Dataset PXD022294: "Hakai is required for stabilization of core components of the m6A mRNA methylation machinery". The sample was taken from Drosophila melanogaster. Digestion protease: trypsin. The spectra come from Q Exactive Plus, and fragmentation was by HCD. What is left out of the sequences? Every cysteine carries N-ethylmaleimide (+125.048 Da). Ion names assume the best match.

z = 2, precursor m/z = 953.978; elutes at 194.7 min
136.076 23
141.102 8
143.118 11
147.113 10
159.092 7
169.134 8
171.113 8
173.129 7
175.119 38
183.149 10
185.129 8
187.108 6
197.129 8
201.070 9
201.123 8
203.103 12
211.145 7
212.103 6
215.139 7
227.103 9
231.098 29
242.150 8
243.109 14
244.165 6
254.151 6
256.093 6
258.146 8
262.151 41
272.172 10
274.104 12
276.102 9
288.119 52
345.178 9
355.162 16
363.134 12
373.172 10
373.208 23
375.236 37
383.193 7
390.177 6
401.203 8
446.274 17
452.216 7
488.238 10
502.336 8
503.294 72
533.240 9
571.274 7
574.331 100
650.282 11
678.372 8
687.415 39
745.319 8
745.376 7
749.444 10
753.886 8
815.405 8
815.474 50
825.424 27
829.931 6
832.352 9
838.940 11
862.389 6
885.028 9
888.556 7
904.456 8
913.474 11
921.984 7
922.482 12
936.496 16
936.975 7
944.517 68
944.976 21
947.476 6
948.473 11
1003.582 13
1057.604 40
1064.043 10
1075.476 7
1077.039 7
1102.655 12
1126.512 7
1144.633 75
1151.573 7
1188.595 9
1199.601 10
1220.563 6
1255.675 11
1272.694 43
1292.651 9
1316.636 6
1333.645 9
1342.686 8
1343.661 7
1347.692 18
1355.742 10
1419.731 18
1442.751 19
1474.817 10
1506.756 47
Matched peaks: y1 at 175.12 | y2 at 262.15 | y3 at 375.24 | y4 at 446.27 | y5 at 503.29 | y6 at 574.33 | y7 at 687.42 | y8 at 815.47 | y9 at 944.52 | y10 at 1057.60 | y11 at 1144.63 | y12 at 1272.69 | y13 at 1419.73 | y14 at 1506.76 | y14++ at 753.89 | y16++ at 838.94 | b2 at 231.10 | b3 at 288.12 | b4 at 401.20 | b5 at 488.24 | y12-NH3 at 1255.68 | y14-NH3++ at 745.38 | y16-H2O++ at 829.93 | b4-H2O at 383.19 | b6-CH4SO at 571.27 | b7-H2O at 745.32 | b8-H2O at 832.35 | a2 at 203.10 | a4 at 373.21 | parent-CH4SO++ at 921.98 | parent-H2O++ at 944.98 | GL-CO internal at 143.12 | GL internal at 171.11 | LS-CO internal at 173.13 | IA internal at 185.13 | LS internal at 201.12 | QI internal at 242.15 | GLS internal at 258.15 | M[Oxidation]Q internal at 276.10 | SM[Oxidation]Q internal at 363.13 | parent-CH4SO++ iso1 at 922.48
Putative peptide: TEGLSM[Oxidation]QSLEQIAGALSR
Confidence: 99%
Runners-up: -
Modified residues: oxidation on M6 | Molecular formula: C78H135N23O30S | Monoisotopic mass: 1905.9466 Da | Share of listed intensity explained: 64% | Protein: MMS19 nucleotide excision repair protein (Mms19, Q95U54) | Taxon: Drosophila melanogaster | Stretches of unproven order: T1-E2